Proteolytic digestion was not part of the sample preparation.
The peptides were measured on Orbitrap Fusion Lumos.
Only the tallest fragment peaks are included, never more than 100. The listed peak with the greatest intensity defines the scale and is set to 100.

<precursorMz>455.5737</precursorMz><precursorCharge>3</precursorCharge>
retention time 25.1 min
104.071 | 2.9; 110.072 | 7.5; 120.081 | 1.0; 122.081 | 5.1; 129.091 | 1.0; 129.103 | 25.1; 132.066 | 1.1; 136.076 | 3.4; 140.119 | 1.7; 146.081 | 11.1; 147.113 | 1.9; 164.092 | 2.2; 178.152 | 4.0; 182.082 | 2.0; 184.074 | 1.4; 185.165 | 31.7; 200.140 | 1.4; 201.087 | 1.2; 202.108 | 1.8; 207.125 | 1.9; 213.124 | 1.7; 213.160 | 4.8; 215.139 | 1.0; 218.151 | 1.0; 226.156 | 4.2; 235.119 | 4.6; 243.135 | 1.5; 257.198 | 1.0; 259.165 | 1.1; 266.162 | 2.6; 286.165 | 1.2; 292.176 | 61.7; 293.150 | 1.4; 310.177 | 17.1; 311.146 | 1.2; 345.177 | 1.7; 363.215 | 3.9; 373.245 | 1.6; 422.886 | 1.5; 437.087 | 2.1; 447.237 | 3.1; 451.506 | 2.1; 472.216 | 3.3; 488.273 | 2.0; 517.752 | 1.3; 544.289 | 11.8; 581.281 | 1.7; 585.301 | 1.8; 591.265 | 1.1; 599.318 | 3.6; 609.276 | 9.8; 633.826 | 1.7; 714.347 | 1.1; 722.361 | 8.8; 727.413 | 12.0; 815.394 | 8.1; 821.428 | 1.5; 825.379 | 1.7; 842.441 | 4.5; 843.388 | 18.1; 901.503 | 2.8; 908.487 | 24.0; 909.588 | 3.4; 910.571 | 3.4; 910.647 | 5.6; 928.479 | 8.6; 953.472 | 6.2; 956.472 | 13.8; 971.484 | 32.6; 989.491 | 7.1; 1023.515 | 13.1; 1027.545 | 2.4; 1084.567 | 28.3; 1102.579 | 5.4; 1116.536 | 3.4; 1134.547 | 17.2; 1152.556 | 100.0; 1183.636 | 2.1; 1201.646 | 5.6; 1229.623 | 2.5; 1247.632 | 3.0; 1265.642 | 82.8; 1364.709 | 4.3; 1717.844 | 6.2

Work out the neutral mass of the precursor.
Take the m/z, subtract 1.00728, multiply what remains by 3, and you get 1363.699 Da.

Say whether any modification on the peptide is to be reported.
No, none to report.

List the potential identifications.
VIEDARHPHKY - high, 99%

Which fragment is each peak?
110.072 [immonium H], 136.076 [immonium Y], 182.082 [y1], 185.165 [a2], 207.125 [internal HP-CO], 213.160 [b2], 215.139 [internal IE-CO], 235.119 [internal HP], 243.135 [internal IE], 266.162 [internal HK], 293.150 [y2-NH3], 310.177 [y2], 363.215 [internal PHK], 447.237 [y3], 472.216 [internal EDAR], 544.289 [y4], 821.428 [b7], 908.487 [y7], 1023.515 [y8], 1134.547 [y9-H2O], 1152.556 [y9], 1183.636 [b10], 1247.632 [y10-H2O], 1265.642 [y10], 1364.709 [p]

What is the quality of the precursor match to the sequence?
The calculated m/z is 455.5738, so the error is -0.3 ppm.

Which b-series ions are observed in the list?
b2, b7 and b10.